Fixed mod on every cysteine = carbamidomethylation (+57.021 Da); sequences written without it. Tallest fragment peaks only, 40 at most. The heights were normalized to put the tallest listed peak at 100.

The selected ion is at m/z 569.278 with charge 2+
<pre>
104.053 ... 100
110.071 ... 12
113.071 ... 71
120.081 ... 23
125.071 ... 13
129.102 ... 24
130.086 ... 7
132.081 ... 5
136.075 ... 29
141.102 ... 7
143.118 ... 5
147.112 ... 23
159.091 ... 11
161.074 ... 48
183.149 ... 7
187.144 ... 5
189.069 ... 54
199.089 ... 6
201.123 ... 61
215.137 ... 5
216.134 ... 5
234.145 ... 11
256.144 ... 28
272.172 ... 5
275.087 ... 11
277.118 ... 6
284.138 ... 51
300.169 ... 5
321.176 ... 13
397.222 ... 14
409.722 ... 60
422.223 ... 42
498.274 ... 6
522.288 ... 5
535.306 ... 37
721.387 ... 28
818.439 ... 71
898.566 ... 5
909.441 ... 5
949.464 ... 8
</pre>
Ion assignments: [(147.112, "y1+ +K"), (234.145, "y2+ +S"), (321.176, "y3+ +S"), (422.223, "y4+ +T"), (535.306, "y5+ +I"), (721.387, "y6+ +W"), (818.439, "y7+ +P"), (409.722, "y7++"), (189.069, "b2+ +GM"), (129.102, "y1-H2O+"), (130.086, "y1-NH3+"), (216.134, "y2-H2O+"), (161.074, "a2+"), (187.144, "internal-IT-CO"), (215.137, "internal-IT"), (256.144, "internal-PW-CO"), (284.138, "internal-PW"), (300.169, "internal-WI"), (397.222, "internal-PWI"), (104.053, "imm(M)"), (159.091, "imm(W)")]
Match: GMMPWITSSK
Posterior probability: 0.99
PTMs: none; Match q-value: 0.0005; Neutral mass: 1136.541 Da; Residues whose order the peaks leave open: G1-M2

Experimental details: The digestion used trypsin. Measured on Q Exactive (HCD).